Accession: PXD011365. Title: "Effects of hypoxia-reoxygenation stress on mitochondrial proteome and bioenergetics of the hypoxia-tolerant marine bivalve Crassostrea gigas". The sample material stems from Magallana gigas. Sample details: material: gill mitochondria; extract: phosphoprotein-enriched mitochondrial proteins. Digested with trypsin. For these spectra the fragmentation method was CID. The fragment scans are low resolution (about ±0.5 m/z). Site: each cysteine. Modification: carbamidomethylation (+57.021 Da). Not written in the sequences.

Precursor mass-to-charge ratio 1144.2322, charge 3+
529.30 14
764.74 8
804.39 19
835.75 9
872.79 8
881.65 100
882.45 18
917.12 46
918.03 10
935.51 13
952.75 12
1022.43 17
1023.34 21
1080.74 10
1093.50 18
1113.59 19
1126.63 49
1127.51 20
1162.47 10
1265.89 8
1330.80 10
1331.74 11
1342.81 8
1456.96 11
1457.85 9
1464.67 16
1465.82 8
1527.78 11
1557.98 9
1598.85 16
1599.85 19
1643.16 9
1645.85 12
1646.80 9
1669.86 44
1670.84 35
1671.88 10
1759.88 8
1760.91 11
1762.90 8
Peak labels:
y7+	804.39
y8+	935.51
y9+	1022.43
y10+	1093.50
y14+	1464.67
y17++	881.65
y18++	917.12
y19++	952.75
y22++	1080.74
y26++	1265.89
b10+	1113.59
b13+	1342.81
b15+	1527.78
b15++	764.74
b16+	1598.85
b17+	1669.86
b17++	835.75
b31++	1557.98
y14+ isotope	1465.82
b16+ isotope	1599.85
b17+ isotope	1670.84
Peptide candidates:
#1 EFIQPASQLVSAANAAAPTVGDQAASMNMNQAVK: 0.90
Modified residues: none; Neutral mass: 3429.675 Da